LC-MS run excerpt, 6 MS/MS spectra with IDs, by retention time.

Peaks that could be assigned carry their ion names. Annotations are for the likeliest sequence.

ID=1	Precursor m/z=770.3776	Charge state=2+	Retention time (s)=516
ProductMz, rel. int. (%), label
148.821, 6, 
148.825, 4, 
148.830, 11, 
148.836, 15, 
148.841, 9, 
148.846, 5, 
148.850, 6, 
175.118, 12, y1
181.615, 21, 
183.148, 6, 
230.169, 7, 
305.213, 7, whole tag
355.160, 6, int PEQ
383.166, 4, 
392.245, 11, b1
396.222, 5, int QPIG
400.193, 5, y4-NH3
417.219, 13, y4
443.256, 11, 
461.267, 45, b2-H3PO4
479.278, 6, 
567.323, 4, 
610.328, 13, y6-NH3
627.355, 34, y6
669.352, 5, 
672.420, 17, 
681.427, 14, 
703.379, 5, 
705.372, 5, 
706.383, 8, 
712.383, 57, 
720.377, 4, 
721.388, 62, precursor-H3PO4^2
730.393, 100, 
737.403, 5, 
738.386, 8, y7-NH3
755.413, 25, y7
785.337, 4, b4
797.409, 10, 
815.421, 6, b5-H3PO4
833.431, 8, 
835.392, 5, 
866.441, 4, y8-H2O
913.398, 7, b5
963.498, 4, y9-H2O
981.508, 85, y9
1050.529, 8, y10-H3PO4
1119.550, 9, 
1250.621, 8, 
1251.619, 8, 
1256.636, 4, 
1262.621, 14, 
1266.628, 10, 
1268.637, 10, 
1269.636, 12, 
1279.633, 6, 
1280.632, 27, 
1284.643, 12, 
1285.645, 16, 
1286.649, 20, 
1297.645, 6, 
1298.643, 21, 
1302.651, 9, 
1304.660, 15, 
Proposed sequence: (tmtpro)-SS(ph)PEQPIGQGR - 0.99
Formula: C55[13C]7H104N17[15N]2O24P
Precursor error: -0.5 ppm
Taxon: Homo sapiens

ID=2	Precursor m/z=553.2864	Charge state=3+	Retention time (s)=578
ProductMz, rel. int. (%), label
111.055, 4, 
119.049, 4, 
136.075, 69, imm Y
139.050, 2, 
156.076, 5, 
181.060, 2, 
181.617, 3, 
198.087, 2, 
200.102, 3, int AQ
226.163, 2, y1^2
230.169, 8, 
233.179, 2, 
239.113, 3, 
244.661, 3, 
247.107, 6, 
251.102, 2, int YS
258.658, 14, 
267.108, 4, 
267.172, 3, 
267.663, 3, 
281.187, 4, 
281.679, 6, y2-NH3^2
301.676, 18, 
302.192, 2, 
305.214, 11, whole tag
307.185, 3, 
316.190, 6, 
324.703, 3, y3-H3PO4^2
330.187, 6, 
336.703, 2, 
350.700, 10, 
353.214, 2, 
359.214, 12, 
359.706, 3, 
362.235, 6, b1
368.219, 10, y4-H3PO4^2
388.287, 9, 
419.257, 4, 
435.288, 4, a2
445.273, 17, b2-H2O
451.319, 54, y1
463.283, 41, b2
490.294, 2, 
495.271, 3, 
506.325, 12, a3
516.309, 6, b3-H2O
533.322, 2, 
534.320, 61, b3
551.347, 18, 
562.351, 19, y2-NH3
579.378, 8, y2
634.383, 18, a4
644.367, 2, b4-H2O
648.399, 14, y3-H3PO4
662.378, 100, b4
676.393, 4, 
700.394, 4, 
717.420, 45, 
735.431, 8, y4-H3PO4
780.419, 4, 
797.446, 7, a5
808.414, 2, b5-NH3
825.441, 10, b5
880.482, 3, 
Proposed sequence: (tmtpro)-GTAQYSS(ph)QK(tmtpro) - 0.95
Formula: C56[13C]14H115N14[15N]4O25P
Precursor error: +0.3 ppm
Taxon: Homo sapiens

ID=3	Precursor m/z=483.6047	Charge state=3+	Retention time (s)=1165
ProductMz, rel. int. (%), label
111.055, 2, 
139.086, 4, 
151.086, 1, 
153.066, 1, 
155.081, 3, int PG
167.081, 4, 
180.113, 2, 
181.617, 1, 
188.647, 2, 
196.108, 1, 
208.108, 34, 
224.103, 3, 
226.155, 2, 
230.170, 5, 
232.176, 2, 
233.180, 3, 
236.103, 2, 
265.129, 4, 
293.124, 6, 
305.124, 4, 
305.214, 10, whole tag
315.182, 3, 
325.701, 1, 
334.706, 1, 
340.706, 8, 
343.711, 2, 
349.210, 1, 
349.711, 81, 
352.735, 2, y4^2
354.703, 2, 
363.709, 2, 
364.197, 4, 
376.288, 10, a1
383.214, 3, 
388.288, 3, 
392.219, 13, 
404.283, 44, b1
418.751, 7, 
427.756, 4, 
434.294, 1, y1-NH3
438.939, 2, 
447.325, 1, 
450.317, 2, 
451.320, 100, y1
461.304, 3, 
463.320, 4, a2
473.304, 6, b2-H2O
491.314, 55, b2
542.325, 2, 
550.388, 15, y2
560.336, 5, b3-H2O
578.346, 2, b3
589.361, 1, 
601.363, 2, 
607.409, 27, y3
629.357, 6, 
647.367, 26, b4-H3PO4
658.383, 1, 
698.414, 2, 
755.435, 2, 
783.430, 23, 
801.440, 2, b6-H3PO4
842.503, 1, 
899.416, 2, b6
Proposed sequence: (tmtpro)-VSSS(ph)PGVK(tmtpro) - 0.98
Formula: C48[13C]14H108N11[15N]4O21P
Precursor error: -0.7 ppm
Taxon: Homo sapiens

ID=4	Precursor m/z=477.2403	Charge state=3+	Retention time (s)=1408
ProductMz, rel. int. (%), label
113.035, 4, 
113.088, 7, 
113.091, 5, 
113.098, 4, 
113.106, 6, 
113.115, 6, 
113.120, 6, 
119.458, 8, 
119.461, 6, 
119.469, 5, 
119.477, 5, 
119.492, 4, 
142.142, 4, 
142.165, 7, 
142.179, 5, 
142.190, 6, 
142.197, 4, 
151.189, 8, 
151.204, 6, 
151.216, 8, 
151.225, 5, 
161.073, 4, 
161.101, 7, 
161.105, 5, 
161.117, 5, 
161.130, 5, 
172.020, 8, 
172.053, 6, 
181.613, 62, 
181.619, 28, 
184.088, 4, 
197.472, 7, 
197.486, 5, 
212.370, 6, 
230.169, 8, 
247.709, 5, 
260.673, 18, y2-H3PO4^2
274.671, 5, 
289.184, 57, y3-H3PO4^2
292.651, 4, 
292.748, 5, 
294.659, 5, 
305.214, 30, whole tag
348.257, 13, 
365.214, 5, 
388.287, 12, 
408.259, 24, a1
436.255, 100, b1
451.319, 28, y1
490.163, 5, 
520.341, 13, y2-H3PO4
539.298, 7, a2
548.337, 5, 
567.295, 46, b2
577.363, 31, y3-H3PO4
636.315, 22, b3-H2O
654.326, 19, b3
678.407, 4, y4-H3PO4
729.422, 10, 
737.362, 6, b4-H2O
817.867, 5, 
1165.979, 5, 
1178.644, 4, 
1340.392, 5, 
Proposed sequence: (tmtpro)-MMSTGS(ph)K(tmtpro) - 0.98
Formula: C44[13C]14H103N10[15N]4O20PS2
Precursor error: -0.9 ppm
Taxon: Homo sapiens

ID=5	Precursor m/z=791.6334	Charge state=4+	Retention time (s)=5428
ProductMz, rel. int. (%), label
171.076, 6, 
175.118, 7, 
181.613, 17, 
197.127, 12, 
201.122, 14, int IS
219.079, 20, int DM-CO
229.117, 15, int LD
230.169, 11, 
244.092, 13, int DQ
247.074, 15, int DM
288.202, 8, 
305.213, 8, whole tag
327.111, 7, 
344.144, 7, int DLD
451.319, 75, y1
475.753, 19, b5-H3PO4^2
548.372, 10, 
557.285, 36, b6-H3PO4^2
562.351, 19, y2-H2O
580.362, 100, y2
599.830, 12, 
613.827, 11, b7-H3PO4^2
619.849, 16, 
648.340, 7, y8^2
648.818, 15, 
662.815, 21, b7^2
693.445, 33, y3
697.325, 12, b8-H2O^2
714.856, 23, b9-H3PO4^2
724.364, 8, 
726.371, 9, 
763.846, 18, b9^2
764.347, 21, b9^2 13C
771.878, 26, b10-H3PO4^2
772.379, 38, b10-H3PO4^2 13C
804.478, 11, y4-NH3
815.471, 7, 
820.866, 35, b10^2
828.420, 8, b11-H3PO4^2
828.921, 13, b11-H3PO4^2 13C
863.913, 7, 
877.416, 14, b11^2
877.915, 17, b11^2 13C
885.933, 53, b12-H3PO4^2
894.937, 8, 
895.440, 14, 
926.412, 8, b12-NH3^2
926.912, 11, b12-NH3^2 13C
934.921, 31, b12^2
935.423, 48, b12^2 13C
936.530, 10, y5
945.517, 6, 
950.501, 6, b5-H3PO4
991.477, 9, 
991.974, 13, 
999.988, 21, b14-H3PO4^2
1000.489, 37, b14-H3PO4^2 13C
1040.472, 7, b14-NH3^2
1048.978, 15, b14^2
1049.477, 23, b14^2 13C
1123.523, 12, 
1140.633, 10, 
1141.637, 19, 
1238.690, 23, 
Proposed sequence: (tmtpro)-QYRES(ph)YISDNLDLDMDQLEK(tmtpro) - 0.99
Formula: C121[13C]14H214N29[15N]4O49PS
Precursor error: -1.0 ppm
Taxon: Homo sapiens

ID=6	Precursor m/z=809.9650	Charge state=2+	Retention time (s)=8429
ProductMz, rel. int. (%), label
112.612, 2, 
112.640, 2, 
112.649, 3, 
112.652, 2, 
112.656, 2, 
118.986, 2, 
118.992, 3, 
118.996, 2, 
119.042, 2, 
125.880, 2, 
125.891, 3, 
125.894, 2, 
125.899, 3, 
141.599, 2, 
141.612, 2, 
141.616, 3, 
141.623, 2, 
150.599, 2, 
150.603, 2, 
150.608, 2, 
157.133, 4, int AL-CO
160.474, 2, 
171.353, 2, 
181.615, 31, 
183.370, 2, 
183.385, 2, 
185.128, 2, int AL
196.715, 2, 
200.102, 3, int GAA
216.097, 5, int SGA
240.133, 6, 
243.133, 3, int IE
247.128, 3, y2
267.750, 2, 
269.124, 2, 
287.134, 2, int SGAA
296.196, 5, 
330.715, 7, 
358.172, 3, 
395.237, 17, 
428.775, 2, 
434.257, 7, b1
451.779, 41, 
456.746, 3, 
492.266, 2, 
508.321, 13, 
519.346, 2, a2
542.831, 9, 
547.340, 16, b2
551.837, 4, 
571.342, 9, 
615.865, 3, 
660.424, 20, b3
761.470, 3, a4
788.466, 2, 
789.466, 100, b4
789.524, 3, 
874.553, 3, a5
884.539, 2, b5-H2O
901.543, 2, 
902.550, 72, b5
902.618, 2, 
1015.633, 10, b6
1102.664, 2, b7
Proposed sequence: (tmtpro)-ELIEIISGAAALD - 0.99
Formula: C66[13C]7H124N14[15N]2O24
Precursor error: +0.3 ppm
Taxon: Homo sapiens

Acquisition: The analysed material came from Homo sapiens. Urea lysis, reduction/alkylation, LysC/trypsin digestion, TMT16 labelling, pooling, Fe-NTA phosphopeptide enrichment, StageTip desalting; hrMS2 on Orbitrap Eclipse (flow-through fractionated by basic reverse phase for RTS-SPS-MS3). Proteolysis: trypsin. Tandem mass spectra were obtained on Orbitrap Eclipse by means of HCD fragmentation.